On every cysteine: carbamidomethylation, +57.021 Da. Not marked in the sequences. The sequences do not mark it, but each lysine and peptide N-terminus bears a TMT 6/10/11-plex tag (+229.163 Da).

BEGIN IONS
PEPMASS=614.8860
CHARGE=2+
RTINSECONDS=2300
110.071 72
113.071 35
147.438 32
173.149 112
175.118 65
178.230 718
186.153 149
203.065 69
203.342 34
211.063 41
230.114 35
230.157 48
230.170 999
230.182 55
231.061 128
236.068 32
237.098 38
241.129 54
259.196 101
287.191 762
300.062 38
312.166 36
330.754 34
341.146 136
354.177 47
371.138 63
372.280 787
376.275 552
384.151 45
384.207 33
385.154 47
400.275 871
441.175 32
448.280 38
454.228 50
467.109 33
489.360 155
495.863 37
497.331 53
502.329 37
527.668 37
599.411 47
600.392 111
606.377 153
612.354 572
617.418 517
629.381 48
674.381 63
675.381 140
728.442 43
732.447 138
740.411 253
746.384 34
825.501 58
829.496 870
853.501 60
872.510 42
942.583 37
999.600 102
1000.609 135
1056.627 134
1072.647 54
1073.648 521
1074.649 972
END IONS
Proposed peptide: GLPDQLK 99%
Mods: only the fixed ones
Chemical formula: C50[13C]8H99N11[15N]2O15
Monoisotopic mass: 1227.7593 Da
Error: -1.5 ppm
Share of listed intensity explained: 61%
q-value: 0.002
Neutral mass: 1227.757 Da
Order not fixed by the main ion series: none
Assignments: 230.170 -> whole tag, 259.196 -> a1, 287.191 -> b1, 341.146 -> internal-PDQ, 372.280 -> a2, 376.275 -> y1, 400.275 -> b2, 454.228 -> internal-LPDQ, 489.360 -> y2, 497.331 -> b3, 599.411 -> y3-H2O, 600.392 -> y3-NH3, 606.377 -> p-NH3++, 612.354 -> b4, 617.418 -> y3, 732.447 -> y4, 740.411 -> b5, 825.501 -> a6, 829.496 -> y5, 853.501 -> b6, 942.583 -> y6

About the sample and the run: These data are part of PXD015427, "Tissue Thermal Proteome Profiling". The specimen is from Rattus norvegicus. The enzyme used for digestion was trypsin. Fragment spectra were generated by HCD and measured on Q Exactive.